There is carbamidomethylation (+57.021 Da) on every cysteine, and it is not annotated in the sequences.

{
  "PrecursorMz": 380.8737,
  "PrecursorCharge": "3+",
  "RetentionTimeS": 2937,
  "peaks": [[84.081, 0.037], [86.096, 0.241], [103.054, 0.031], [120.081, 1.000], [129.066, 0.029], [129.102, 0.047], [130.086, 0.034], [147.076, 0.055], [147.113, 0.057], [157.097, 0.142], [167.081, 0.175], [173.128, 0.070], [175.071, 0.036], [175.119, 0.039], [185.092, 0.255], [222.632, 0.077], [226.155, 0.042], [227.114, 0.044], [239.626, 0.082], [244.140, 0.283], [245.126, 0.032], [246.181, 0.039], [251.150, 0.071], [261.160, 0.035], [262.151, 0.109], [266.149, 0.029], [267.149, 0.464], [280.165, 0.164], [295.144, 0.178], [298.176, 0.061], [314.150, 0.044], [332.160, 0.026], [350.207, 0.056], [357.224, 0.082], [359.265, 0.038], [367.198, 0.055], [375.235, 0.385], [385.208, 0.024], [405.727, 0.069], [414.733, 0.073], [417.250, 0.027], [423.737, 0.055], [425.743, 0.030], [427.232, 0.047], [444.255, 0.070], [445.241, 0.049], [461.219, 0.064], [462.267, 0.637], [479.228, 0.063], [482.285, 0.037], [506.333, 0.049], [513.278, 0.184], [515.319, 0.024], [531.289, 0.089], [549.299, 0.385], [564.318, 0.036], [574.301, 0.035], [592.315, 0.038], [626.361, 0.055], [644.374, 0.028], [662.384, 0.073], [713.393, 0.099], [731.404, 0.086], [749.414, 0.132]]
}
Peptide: FFPSLSSLSR
Chance of being right: 99%
Not ruled out: -
Modified residues: none; Molecular formula: C53H81N13O15; Intensity explained: 81%; Backbone bonds with an ion: 8 of 9; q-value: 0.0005; Protein's organism: Caenorhabditis elegans; Observed mass: 1139.599 Da; Order not shown by the fragments: none
What each peak is: 86.096: immonium L/I | 120.081: immonium F | 147.076: internal SS-CO | 157.097: internal PS-CO | 167.081: internal PS-H2O | 175.071: internal SS | 175.119: y1 | 185.092: internal PS | 222.632: y4-H2O 2+ | 244.140: y2-H2O | 245.126: y2-NH3 | 262.151: y2 | 266.149: y5-H2O 2+ | 267.149: a2 | 280.165: internal PSL-H2O | 295.144: b2 | 298.176: internal PSL | 314.150: internal FPS-H2O | 332.160: internal FPS | 357.224: y3-H2O | 375.235: y3 | 385.208: internal PSLS | 414.733: y8-H2O 2+ | 423.737: y8 2+ | 444.255: y4-H2O | 445.241: y4-NH3 | 461.219: b4-H2O | 462.267: y4 | 479.228: b4 | 531.289: y5-H2O | 549.299: y5 | 564.318: a5 | 574.301: b5-H2O | 592.315: b5 | 644.374: y6-H2O | 662.384: y6 | 731.404: y7-H2O | 749.414: y7

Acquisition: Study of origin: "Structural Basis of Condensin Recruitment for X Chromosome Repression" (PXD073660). The sample was prepared from Caenorhabditis elegans. The sample: treatment: BS3 cross-linking; dose: 0.5 mM BS3; extract: in-gel trypsin digest of cross-linked bands. The digest was prepared with trypsin. Data acquired on Orbitrap Ascend.